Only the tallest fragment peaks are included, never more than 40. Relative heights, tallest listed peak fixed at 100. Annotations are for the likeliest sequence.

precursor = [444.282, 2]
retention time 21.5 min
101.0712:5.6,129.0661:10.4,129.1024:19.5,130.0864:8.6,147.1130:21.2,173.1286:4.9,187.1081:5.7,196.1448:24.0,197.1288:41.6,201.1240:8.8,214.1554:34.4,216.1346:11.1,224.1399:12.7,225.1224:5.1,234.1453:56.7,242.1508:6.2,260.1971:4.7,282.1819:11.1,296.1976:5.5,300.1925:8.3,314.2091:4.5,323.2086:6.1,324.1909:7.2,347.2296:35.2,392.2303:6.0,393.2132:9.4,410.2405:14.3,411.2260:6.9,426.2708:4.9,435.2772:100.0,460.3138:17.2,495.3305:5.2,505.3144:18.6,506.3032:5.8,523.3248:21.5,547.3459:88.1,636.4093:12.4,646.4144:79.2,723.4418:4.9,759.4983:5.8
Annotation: 101.0712 = a1, 129.1024 = y1-H2O, 130.0864 = y1-NH3, 147.1130 = y1, 173.1286 = SI-CO internal, 187.1081 = VS internal, 201.1240 = SI internal, 214.1554 = a2, 216.1346 = y2-H2O, 224.1399 = b2-H2O, 225.1224 = b2-NH3, 234.1453 = y2, 242.1508 = b2, 282.1819 = IVS-H2O internal, 296.1976 = SII-H2O internal, 300.1925 = IVS internal, 314.2091 = SII internal, 323.2086 = b3-H2O, 324.1909 = b3-NH3, 347.2296 = y3, 410.2405 = b4-H2O, 411.2260 = b4-NH3, 435.2772 = precursor-H2O++, 460.3138 = y4, 523.3248 = b5-H2O, 547.3459 = y5, 636.4093 = b6-H2O, 646.4144 = y6, 723.4418 = b7-H2O, 759.4983 = y7
Peptide: QIVSIISK (prob. 0.50); or QIVSLISK (prob. 0.50)
The sequence fits with Ile and with Leu.
Neutral mass: 886.549 Da

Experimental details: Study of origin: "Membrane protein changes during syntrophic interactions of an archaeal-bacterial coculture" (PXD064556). Organisms in this study: Nitratidesulfovibrio vulgaris str. Hildenborough and Methanococcus maripaludis S2. Sample conditions: treatment: monoculture; material: whole cells; medium: CCMA medium, anaerobic, 37 °C; time: stationary phase. The peptides result from digestion with trypsin. These are HCD spectra acquired on Orbitrap Exploris 480.